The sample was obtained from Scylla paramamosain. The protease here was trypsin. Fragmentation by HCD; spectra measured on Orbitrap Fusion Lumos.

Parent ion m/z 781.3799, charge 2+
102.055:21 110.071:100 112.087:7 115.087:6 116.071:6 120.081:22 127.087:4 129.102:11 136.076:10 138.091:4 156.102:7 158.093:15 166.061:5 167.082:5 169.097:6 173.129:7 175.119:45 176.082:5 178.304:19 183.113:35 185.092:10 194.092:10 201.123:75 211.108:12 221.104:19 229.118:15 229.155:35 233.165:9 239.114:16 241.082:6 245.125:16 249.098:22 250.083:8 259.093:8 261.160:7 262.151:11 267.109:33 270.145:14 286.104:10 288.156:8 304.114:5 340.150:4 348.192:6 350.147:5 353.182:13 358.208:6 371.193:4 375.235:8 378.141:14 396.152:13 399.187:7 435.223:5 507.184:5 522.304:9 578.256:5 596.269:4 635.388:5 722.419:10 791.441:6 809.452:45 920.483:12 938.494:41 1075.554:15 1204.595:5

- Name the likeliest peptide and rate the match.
  EVEEHESSLFLSR 99%

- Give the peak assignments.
  102.055 [a1+], 110.071 [H immonium], 112.087 [R-NH3 immonium], 120.081 [F immonium], 158.093 [y1-NH3+], 175.119 [y1+], 201.123 [a2+], 211.108 [b2-H2O+], 229.118 [b2+], 233.165 [int. LF-CO], 239.114 [int. EH-CO], 241.082 [int. EE-H2O], 245.125 [y2-NH3+], 249.098 [int. EH-H2O], 259.093 [int. EE], 261.160 [int. LF], 262.151 [y2+], 267.109 [int. EH], 270.145 [int. SSL-H2O], 286.104 [int. ESS-H2O], 288.156 [int. SSL], 304.114 [int. ESS], 340.150 [b3-H2O+], 348.192 [int. SLF], 358.208 [y3-NH3+], 375.235 [y3+], 378.141 [int. EEH-H2O], 396.152 [int. EEH], 435.223 [int. SSLF], 522.304 [y4+], 635.388 [y5+], 722.419 [y6+], 791.441 [y7-H2O+], 809.452 [y7+], 920.483 [y8-H2O+], 938.494 [y8+], 1075.554 [y9+], 1204.595 [y10+]

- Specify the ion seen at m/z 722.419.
  m/z 722.419 is due to y6+, that is, the last 6 residues (SLFLSR), charge 1+.

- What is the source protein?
  Gelsolin-like domain-containing protein (O3P69_013724, A0AAW0SQ84), residues 143 to 155.

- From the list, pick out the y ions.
  y1, y2, y3, y4, y5, y6, y7, y8, y9 and y10.

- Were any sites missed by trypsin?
  No missed sites.